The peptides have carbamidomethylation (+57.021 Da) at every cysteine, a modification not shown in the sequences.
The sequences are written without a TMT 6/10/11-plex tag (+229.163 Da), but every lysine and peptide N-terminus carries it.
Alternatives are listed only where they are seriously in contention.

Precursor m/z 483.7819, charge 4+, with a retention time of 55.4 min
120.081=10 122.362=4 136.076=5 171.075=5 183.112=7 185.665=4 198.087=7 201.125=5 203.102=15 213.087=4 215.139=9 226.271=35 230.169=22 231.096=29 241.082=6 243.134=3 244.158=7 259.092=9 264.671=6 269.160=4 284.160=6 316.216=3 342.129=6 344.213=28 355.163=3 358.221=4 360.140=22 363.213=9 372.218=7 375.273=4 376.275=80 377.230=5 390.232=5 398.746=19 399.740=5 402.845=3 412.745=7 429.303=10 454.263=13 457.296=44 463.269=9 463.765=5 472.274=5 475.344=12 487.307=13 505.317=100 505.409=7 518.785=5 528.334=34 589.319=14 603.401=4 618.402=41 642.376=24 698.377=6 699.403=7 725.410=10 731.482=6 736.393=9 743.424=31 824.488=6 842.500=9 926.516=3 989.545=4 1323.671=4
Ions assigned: 376.275 (y1 +K), 505.317 (y2 +E), 618.402 (y3 +L), 731.482 (y4 +I), 344.213 (b1 +N), 457.296 (b2 +L), 528.334 (b3 +A), 642.376 (b4 +N), 743.424 (b5 +T), 842.500 (b6 +V), 487.307 (y2-H2O), 244.158 (y2-H2O++), 725.410 (b5-H2O), 824.488 (b6-H2O), 926.516 (b7-NH3), 316.216 (a1), 429.303 (a2), 183.112 (int. TV-H2O), 201.125 (int. TV), 203.102 (int. TE-CO), 213.087 (int. TE-H2O), 215.139 (int. EI-CO), 231.096 (int. TE), 241.082 (int. EE-H2O), 243.134 (int. EI), 259.092 (int. EE), 342.129 (int. TEE-H2O), 360.140 (int. TEE), 230.169 (intact tag)
Assignment: NLANTVTEEILEK - firm
Mods: only the fixed ones
Elemental formula: C79[13C]8H148N18[15N]2O28
Theoretical neutral mass: 1931.0981 Da
Precursor neutral mass: 1931.098 Da
Stretches of unproven order: T7-E9

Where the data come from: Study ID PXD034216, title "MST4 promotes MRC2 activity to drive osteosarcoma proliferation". This sample is of Homo sapiens origin. Digestion: trypsin. Fragment spectra were generated by HCD and measured on Orbitrap Fusion.